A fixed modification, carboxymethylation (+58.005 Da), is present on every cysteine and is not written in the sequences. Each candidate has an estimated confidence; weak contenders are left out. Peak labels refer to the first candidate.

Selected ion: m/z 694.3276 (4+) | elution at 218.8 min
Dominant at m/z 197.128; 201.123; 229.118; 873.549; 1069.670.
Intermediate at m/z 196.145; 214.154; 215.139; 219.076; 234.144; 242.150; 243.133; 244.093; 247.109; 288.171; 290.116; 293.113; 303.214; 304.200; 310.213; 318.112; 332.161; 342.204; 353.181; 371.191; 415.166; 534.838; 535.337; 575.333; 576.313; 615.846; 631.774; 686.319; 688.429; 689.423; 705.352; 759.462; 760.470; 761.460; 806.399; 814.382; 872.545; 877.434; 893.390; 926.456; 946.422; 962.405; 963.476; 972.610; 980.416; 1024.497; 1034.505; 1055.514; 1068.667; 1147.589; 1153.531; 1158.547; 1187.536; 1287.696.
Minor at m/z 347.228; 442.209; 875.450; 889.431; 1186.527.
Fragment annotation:
303.214  y2 +RK
576.313  y5 +GTD
705.352  y6 +E
353.181  y6++
806.399  y7 +T
877.434  y8 +A
1024.497  y9 +F
1153.531  y10 +E
889.431  y16++
242.150  b2 +QL
893.390  b8-NH3
980.416  b9-NH3
631.774  b12-H2O++
214.154  a2
Likeliest peptide: QLCAEHGISPEGIVEEFATEGTDRK (probable, 90%)
Mods: only the fixed ones
Chemical formula: C117H184N32O44S
Theoretical neutral mass: 2773.2865 Da
Precursor mass error: -1.9 ppm
Backbone bonds with an ion: 9 of 24
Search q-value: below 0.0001
Neutral mass: 2773.281 Da

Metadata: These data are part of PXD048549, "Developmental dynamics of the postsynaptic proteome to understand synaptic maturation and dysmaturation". Species listed for the study: Callithrix jacchus and Mus musculus. Sample details: health: normal; time: adult; extract: postsynaptic density fraction. Peptides were generated by digestion with trypsin. Run on Q Exactive HF-X, fragmented with HCD.